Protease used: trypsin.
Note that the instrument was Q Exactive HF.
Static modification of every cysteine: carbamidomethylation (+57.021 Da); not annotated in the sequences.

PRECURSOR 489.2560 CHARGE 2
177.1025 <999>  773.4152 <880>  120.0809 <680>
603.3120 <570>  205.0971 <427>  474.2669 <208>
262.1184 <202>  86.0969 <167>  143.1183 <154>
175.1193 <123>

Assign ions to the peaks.
y1 = 175.1193 | y4 = 474.2669 | y5 = 603.3120 | y7 = 773.4152 | b2 = 205.0971 | b3 = 262.1184 | a2 = 177.1025 | immonium L/I = 86.0969 | immonium F = 120.0809

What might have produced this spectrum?
GFGLEEAVR (99%)

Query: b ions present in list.
b2 and b3.